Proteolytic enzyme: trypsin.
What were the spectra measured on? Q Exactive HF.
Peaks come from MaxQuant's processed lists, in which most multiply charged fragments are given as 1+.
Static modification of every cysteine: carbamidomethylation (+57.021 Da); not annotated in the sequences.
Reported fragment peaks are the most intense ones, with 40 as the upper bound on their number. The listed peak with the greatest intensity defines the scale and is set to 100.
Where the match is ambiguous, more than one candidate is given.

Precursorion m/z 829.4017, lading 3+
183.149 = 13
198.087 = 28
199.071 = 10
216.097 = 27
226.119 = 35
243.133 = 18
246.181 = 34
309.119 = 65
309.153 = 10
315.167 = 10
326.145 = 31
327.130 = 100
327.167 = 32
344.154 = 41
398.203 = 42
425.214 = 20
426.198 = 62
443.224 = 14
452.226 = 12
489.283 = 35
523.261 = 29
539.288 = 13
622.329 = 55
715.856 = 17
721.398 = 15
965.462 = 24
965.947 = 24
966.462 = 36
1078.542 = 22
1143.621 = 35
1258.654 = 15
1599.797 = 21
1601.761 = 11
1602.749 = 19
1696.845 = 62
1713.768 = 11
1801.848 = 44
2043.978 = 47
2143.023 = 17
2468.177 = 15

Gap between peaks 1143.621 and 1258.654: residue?
Gap of 115.033 observed, consistent with residue mass 115.027 for aspartate (D).

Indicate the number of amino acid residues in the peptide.
The peptide is 23 residues long.

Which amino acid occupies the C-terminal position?
Lysine (K)

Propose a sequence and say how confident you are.
QSQVLEAQGDGDDGRAQLEGWVK
Match confidence: 0.99
Close rivals: none found

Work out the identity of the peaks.
b2-H2O = 198.087, b2-NH3 = 199.071, b2 = 216.097, int LE = 243.133, y2 = 246.181, int SQV = 315.167, b3-H2O = 326.145, b3-NH3 = 327.130, b3 = 344.154, b4-H2O = 425.214, b4-NH3 = 426.198, b4 = 443.224, y4 = 489.283, b5-NH3 = 539.288, y13^2+ = 715.856, y18^2+ = 965.947, y10 = 1143.621, y11 = 1258.654, y15 = 1602.749, y16-NH3 = 1713.768, y17 = 1801.848, y19 = 2043.978, y20 = 2143.023

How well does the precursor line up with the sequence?
theoretical_mz=829.4017; error=0.0 ppm.

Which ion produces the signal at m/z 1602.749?
Peak m/z 1602.749 -> y15: the last 15 residues (GDGDDGRAQLEGWVK), charge 1+.

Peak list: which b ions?
b2, b3 and b4.

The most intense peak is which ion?
Identity of m/z 327.130: b3-NH3 - the first 3 residues (QSQ), charge 1+ after loss of ammonia.